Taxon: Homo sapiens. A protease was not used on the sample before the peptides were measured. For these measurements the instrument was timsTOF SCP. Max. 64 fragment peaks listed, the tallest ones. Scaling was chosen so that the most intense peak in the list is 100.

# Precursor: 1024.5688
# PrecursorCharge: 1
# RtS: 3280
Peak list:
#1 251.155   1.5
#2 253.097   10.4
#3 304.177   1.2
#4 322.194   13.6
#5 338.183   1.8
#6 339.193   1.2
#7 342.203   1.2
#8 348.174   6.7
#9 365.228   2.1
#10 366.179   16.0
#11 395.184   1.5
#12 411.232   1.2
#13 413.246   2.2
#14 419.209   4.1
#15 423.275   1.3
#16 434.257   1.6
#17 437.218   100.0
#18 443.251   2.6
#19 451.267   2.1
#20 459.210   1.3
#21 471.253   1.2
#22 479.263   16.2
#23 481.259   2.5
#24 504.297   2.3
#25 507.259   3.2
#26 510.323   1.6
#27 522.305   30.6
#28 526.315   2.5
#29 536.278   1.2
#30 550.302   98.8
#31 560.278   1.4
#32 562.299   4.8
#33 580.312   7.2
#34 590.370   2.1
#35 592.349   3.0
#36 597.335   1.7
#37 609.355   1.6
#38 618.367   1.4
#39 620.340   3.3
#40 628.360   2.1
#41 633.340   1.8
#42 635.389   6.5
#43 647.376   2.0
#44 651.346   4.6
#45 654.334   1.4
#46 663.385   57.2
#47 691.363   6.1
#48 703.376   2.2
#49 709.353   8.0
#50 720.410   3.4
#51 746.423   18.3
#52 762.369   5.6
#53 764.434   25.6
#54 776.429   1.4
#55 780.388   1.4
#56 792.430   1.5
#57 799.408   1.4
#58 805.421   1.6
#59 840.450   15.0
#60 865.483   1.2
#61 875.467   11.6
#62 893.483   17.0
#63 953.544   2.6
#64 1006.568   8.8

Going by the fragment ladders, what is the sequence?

Given a precursor m/z of 1024.5688 and a charge of 1+, the neutral mass equals 1023.562 Da.

b ions, from the N-terminus, starting at a proton (1.007):
b ion 322.194: +321.187 = a gap, left open
b ion 437.218: +115.024 = D
b ion 550.302: +113.084 = L/I
b ion 663.385: +113.083 = L/I
b ion 764.434: +101.049 = T
b ion 893.483: +129.049 = E
Gap from the last b ion to MH+ - H2O: 113.08 = L/I

Putting the steps together: <321.187>DLLTEL. This is not a full sequence. L is written for L/I.

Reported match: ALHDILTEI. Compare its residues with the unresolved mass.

- ALH: calculated 321.180, observed 321.187
The peptide's calculated mass is 1023.560 Da.

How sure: confident
Fragment assignments: 840.450 = y7 | 953.544 = y8 | 322.194 = b3 | 437.218 = b4 | 550.302 = b5 | 663.385 = b6 | 764.434 = b7 | 893.483 = b8 | 419.209 = b4-H2O | 746.423 = b7-H2O | 875.467 = b8-H2O | 522.305 = a5 | 635.389 = a6 | 865.483 = a8 | 1006.568 = p-H2O | 251.155 = int(LH) | 253.097 = int(HD) | 342.203 = int(DIL) | 366.179 = int(LHD) | 443.251 = int(DILT) | 479.263 = int(LHDI)